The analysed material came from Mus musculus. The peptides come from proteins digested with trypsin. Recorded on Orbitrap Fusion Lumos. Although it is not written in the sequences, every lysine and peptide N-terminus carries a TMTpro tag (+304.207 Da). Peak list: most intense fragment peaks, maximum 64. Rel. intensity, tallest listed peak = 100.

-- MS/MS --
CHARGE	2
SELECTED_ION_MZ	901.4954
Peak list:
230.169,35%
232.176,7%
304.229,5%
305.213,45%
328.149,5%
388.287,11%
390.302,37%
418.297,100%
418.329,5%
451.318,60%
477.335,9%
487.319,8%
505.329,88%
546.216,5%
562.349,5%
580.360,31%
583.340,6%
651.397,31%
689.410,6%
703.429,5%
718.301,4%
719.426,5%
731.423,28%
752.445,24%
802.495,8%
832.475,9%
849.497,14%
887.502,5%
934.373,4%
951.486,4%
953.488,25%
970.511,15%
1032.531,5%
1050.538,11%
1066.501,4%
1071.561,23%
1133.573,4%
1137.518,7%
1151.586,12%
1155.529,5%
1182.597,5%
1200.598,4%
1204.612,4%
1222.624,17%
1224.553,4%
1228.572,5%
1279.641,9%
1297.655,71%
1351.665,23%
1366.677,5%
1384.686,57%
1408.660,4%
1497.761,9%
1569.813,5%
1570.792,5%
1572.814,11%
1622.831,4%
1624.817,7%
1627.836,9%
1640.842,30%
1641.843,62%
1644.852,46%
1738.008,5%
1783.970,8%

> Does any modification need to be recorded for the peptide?
Yes, record dioxidation on W6.

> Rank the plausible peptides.
LSPETW[Dioxidation]TAEK
Confidence in the match: strong, 90%

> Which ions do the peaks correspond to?
305.213 = intact tag; 328.149 = internal PET; 390.302 = a1; 418.297 = b1; 451.318 = y1; 477.335 = a2; 487.319 = b2-H2O; 505.329 = b2; 546.216 = internal PETW[Dioxidation]; 562.349 = y2-H2O; 580.360 = y2; 651.397 = y3; 703.429 = a4; 718.301 = internal PETW[Dioxidation]TA; 731.423 = b4; 752.445 = y4; 832.475 = b5; 953.488 = y5-NH3; 970.511 = y5; 1032.531 = b6-H2O; 1050.538 = b6; 1071.561 = y6; 1133.573 = b7-H2O; 1151.586 = b7; 1182.597 = y7-H2O; 1200.598 = y7; 1204.612 = b8-H2O; 1222.624 = b8; 1279.641 = y8-H2O; 1297.655 = y8; 1351.665 = b9; 1366.677 = y9-H2O; 1384.686 = y9

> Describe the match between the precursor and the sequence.
Calculated m/z 901.4950 implies an error of +0.4 ppm.

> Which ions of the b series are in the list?
b1, b2, b4, b5, b6, b7, b8 and b9.

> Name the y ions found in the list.
y1, y2, y3, y4, y5, y6, y7, y8 and y9.